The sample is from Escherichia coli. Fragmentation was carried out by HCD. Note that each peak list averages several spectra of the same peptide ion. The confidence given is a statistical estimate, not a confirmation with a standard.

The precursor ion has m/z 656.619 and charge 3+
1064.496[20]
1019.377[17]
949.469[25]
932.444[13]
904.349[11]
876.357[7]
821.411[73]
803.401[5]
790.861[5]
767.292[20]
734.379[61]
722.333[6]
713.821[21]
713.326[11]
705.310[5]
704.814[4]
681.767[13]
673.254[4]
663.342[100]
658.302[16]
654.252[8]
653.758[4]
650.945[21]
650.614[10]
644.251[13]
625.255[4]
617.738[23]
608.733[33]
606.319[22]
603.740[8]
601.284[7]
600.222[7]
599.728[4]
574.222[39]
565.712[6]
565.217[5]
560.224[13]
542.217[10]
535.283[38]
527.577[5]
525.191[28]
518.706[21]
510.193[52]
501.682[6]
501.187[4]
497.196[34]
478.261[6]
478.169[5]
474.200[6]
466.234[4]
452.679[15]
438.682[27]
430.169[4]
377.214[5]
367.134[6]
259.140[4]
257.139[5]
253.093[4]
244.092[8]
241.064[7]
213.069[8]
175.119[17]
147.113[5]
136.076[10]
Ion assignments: 175.119 = y1 +R, 377.214 = y3 +TT, 478.261 = y4 +T, 535.283 = y5 +G, 606.319 = y6 +A, 663.342 = y7 +G, 734.379 = y8 +A, 821.411 = y9 +S, 949.469 = y10 +Q, 1064.496 = y11 +D, 601.284 = y12^2 +H, 658.302 = y14^2 +GG, 722.333 = y15^2 +Q, 790.861 = y16^2 +H, 527.577 = y16^3, 241.064 = b2 +C[Pyro-carbamidomethyl]P, 525.191 = b4 +FH, 767.292 = b7 +QGG, 904.349 = b8 +H, 452.679 = b8^2, 1019.377 = b9 +D, 510.193 = b9^2, 574.222 = b10^2 +Q, 617.738 = b11^2 +S, 681.767 = b13^2 +AG, 259.140 = y2-NH3, 803.401 = y9-H2O, 932.444 = y10-NH3, 466.234 = y10-H2O^2, 713.326 = y15-H2O^2, 713.821 = y15-NH3^2, 501.187 = b9-H2O^2, 501.682 = b9-NH3^2, 565.217 = b10-H2O^2, 565.712 = b10-NH3^2, 608.733 = b11-H2O^2, 644.251 = b12-H2O^2, 673.254 = b13-NH3^2, 213.069 = a2, 497.196 = a4, 876.357 = a8, 650.614 = prec-H2O^3, 650.945 = prec-NH3^3, 244.092 = DQ internal, 253.093 = HD internal, 367.134 = GGHD internal
Candidate: C[Pyro-carbamidomethyl]PFHQGGHDQSAGAGTTTR
Confidence: 99%
PTMs: cyclised carbamidomethylation on C1
Calculated monoisotopic mass: 1966.8340 Da
Protein: Catalase-peroxidase (katG, P13029)
Location: 16-34